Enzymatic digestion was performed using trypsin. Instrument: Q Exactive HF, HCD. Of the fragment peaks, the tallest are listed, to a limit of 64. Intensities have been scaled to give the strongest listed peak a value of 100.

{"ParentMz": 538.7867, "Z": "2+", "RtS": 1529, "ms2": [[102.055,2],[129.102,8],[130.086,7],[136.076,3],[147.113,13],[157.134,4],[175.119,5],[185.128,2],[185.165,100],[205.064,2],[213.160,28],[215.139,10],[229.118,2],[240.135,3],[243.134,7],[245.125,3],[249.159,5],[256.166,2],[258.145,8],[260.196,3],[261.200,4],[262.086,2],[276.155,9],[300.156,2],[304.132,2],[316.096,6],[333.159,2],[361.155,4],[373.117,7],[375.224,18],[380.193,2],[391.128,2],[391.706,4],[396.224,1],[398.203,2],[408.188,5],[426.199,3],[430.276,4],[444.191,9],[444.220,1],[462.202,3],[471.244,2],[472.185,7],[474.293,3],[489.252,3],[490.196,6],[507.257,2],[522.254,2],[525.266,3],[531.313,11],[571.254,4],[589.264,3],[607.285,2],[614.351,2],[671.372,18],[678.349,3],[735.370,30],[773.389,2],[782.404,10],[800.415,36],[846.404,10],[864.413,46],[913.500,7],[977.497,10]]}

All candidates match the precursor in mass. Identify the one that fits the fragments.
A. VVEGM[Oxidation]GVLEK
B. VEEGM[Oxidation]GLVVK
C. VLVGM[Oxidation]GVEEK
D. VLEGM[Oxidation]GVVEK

D.

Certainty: confident, 99%
Identified fragments: [(147.11, "y1"), (276.16, "y2"), (375.22, "y3"), (474.29, "y4"), (531.31, "y5"), (678.35, "y6"), (735.37, "y7"), (864.41, "y8"), (977.50, "y9"), (489.25, "y9++"), (213.16, "b2"), (129.10, "y1-H2O"), (130.09, "y1-NH3"), (258.15, "y2-H2O"), (614.35, "y6-CH4SO"), (671.37, "y7-CH4SO"), (800.42, "y8-CH4SO"), (846.40, "y8-H2O"), (913.50, "y9-CH4SO"), (185.17, "a2"), (205.06, "int(GM[Oxidation])"), (215.14, "int(LE-CO)"), (229.12, "int(VE)"), (243.13, "int(LE)"), (256.17, "int(GVV)"), (262.09, "int(GM[Oxidation]G)"), (300.16, "int(LEG)"), (304.13, "int(M[Oxidation]GV)"), (361.16, "int(GM[Oxidation]GV)"), (391.13, "int(EGM[Oxidation]G)"), (102.06, "imm E")]